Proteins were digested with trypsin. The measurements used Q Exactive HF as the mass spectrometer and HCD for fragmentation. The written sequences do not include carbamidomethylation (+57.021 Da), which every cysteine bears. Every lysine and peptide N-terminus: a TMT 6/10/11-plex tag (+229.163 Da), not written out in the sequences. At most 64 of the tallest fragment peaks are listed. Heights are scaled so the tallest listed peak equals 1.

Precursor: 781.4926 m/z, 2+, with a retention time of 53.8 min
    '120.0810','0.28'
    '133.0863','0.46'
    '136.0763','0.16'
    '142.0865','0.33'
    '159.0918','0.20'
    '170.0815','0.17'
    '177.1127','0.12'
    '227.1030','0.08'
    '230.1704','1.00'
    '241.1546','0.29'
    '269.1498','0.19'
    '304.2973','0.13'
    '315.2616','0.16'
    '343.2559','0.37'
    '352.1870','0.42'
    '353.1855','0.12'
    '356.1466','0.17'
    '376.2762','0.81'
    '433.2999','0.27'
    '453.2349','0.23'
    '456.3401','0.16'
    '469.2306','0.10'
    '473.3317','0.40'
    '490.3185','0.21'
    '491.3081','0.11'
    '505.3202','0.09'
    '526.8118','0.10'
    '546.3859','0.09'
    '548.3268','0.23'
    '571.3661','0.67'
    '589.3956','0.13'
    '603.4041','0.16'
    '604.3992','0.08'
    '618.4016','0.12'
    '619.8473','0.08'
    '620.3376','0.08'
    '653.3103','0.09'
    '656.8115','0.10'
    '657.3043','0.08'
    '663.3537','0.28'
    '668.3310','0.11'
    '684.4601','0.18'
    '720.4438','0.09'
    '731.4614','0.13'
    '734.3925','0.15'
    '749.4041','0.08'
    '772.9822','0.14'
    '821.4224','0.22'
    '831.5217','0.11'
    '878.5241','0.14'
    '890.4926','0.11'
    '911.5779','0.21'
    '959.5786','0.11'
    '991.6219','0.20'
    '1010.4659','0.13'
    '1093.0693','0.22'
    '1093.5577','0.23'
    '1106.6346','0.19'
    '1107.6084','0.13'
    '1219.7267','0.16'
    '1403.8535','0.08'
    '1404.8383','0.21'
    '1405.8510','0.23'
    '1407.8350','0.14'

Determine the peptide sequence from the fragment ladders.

The precursor at m/z 781.4926, charge 2+, has a neutral mass of 1560.971 Da.

Series: y; read from: C-terminus; start: water plus a proton (19.018):
y1 376.2762: +357.2584 = K(+229.16)
y2 490.3185: +114.0423 = N
y3 603.4041: +113.0856 = L/I
y4 731.4614: +128.0573 = Q
y5 878.5241: +147.0627 = F
y6 991.6219: +113.0978 = L/I
y7 1106.6346: +115.0127 = D
y8 1219.7267: +113.0921 = L/I
The gap from the last y ion to the whole peptide (MH+) is 342.25, which corresponds to L/I with the terminal +229.16

b ladder (N-terminus first), start = proton (1.007):
b1 343.2559: +342.2486 = L/I with the terminal +229.16
b2 456.3401: +113.0842 = L/I
b3 571.3661: +115.0260 = D
b4 684.4601: +113.0940 = L/I
b5 831.5217: +147.0616 = F
b6 959.5786: +128.0569 = Q
How far from the last b ion to MH+ minus water? 584.39 = an open gap

The peptide matched here is ILDLFQLNK; its mass is calculated as 1560.965 Da. The mass differences alone cannot distinguish L from I.

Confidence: almost certain
Assigned peaks:
* 230.1704 = cleaved tag
* 376.2762 = y1
* 571.3661 = b3
* 343.2559 = b1
* 120.0810 = F immonium
* 490.3185 = y2
* 991.6219 = y6
* 1106.6346 = y7
* 684.4601 = b4
* 603.4041 = y3
* 315.2616 = a1
* 1219.7267 = y8
* 456.3401 = b2
* 772.9822 = prec-NH3(2+)
* 878.5241 = y5
* 731.4614 = y4
* 831.5217 = b5
* 959.5786 = b6